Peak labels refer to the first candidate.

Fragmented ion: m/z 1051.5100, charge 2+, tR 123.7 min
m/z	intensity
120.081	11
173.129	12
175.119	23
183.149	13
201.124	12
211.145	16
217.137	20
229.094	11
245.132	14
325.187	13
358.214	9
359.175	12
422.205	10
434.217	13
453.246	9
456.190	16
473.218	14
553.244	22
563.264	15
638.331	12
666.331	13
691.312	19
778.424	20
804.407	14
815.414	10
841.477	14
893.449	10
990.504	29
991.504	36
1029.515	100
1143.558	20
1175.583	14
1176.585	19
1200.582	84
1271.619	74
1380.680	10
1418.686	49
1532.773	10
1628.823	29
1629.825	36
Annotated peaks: 175.119 is y1 +R; 434.217 is y3 +QM; 563.264 is y4 +E; 804.407 is y6 +LQ; 1029.515 is y8 +PQ; 1143.558 is y9 +N; 1200.582 is y10 +G; 1271.619 is y11 +A; 1418.686 is y12 +F; 1628.823 is y14 +PL; 245.132 is b2 +ML; 359.175 is b3 +N; 473.218 is b4 +N; 456.190 is b4-NH3; 553.244 is b5-NH3; 666.331 is b6-NH3; 217.137 is a2; 183.149 is internal PL-CO; 211.145 is internal PL; 229.094 is internal NN; 325.187 is internal NPL; 358.214 is internal PLF; 453.246 is internal NPQL; 120.081 is imm. F; 1629.825 is y14 iso1
Ranked matches:
  MLNNPLFAGNPQLQEQMR selected as M+1 [0.60]
  MLNN[Deamidated]PLFAGNPQLQEQMR [0.30]
Source protein: Ubiquilin-1 (UBQLN1, Q9UMX0) | Position in protein: 418-435 | Taxon: Homo sapiens | Observed mass: 2101.005 Da (M+1 peak)

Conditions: Biological source: Homo sapiens. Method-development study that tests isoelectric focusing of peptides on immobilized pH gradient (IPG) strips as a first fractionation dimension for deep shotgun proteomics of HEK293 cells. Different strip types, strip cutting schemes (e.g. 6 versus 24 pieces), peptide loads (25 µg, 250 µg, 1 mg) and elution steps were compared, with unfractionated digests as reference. Ion dissociation was performed by HCD.